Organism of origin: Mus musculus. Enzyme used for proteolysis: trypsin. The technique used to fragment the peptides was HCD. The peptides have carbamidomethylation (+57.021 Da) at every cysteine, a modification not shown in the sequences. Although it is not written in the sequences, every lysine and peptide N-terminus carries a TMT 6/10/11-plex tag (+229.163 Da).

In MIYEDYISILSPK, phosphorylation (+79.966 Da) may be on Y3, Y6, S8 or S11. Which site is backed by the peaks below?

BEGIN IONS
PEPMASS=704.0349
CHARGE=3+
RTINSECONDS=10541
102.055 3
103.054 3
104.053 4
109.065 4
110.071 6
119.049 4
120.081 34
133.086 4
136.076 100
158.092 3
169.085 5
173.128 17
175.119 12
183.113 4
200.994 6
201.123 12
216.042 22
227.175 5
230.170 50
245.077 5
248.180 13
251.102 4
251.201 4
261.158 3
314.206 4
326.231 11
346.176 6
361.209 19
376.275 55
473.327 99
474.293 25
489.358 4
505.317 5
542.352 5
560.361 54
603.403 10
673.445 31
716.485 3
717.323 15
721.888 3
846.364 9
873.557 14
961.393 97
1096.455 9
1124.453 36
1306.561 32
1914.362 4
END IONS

Site assignment: Y3 (MIY[Phospho]EDYISILSPK). There is a fit between b3+ at 717.323, b4+ at 846.364 and b5+ at 961.393 and Y3, and none between b3+ at 717.323, b4+ at 846.364 and b5+ at 961.393 and Y6. The evidence from b3+ at 717.323, b5+ at 961.393 and b6+ at 1124.453 fits Y3 and not S8. For y3+ at 560.361, b5+ at 961.393 and b6+ at 1124.453, Y3 gives a match and placement on S11 gives none.

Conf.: 99%
Fragment ions:
* 102.06 = imm(E)
* 104.05 = imm(M)
* 136.08 = imm(Y)
* 173.13 = int(IS-CO)
* 183.11 = int(IS-H2O)
* 201.12 = int(IS)
* 216.04 = imm(Y(ph))
* 227.18 = int(IL)
* 230.17 = intact tag
* 245.08 = int(ED)
* 314.21 = int(ISI)
* 361.21 = b1+
* 376.28 = y1+
* 473.33 = y2+
* 474.29 = b2+
* 542.35 = y3-H2O+
* 560.36 = y3+
* 673.45 = y4+
* 717.32 = b3+
* 846.36 = b4+
* 873.56 = y6+
* 961.39 = b5+
* 1096.46 = a6+
* 1124.45 = b6+
* 1306.56 = b8-H2O+